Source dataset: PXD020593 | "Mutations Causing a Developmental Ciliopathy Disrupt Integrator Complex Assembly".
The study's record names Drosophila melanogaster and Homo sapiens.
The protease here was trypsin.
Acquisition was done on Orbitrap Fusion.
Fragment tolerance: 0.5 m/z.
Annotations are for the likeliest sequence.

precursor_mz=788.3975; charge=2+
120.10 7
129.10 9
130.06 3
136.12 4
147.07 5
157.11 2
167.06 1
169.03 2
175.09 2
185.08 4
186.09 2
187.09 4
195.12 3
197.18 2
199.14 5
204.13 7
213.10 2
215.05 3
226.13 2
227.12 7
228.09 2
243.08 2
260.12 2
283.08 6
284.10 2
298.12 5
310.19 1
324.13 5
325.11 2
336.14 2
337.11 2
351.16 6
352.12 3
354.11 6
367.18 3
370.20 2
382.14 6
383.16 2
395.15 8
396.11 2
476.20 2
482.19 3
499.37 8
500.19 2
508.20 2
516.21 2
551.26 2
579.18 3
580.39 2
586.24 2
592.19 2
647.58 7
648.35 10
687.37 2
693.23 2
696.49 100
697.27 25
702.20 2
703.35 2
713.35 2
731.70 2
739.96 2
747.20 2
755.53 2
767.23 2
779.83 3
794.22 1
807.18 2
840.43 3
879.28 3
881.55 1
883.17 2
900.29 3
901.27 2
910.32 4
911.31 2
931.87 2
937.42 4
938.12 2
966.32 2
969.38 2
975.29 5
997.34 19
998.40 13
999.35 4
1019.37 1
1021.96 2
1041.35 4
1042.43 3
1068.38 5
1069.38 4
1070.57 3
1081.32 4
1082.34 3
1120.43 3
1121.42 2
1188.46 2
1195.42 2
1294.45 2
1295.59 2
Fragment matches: 147.07 (y1), 204.13 (y2), 482.19 (y4), 900.29 (y8), 997.34 (y9), 1068.38 (y10), 696.49 (y13^2), 185.08 (b2), 579.18 (b6), 129.10 (y1-H2O), 187.09 (y2-NH3), 157.11 (a2), 120.10 (imm(F)), 136.12 (imm(Y)), 998.40 (y9 iso1), 1069.38 (y10 iso1)
Likeliest peptide: IAPPEAPPTGYMFGK (prob. 0.99)
Modifications: none | Formula: C74H110N16O20S | Monoisotopic mass: 1574.7803 Da | Precursor mass error: +0.1 ppm | Share of listed intensity explained: 42% | Protein: Poly [ADP-ribose] polymerase (Parp, P35875) | Protein's organism: Drosophila melanogaster | Observed mass: 1574.780 Da | Order taken from the database: I1-A2, P3-E5, P8-Y11, M12-F13